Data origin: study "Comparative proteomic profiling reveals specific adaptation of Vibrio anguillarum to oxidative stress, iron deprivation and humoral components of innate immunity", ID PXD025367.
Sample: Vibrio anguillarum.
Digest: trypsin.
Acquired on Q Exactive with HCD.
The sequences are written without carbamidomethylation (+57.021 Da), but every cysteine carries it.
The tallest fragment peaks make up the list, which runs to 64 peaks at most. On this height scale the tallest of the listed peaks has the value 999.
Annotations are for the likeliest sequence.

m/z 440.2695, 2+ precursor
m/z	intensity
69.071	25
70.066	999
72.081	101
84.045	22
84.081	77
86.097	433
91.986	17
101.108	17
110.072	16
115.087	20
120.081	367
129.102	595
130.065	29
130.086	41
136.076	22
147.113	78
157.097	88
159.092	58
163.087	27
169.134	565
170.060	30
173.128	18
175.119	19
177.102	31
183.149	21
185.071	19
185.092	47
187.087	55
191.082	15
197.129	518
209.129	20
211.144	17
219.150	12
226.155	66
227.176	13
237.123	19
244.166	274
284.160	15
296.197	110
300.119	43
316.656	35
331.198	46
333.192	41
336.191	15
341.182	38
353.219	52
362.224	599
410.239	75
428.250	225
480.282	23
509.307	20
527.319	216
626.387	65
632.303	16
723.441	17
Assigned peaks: y1 +K (147.113), y2 +P (244.166), y3 +S (331.198), y4 +P (428.250), y5 +V (527.319), y6 +V (626.387), y7 +P (723.441), y7(2+) (362.224), b1 +[Carbamyl]-I (157.097), b3 +PV (353.219), y1-NH3 (130.086), y4-H2O (410.239), y5-H2O (509.307), a1 (129.102), a2 (226.155), internal PV-CO (169.134), internal PS (185.092), internal PV (197.129), internal VPS (284.160), internal PVV (296.197), internal PVVPS (480.282), imm P (70.066), imm V (72.081), imm K-NH3 (84.081), imm L/I (86.097), imm K (101.108)
Peptide candidates:
1. [Carbamyl]-IPVVPSPK (prob. 90%)
Elemental formula: C41H70N10O11 | Theoretical neutral mass: 878.5226 Da | Precursor error: +2.2 ppm | Matched intensity: 83% | Bond coverage: 7 of 7 | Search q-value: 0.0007 | Observed mass: 878.524 Da | Order taken from the database: none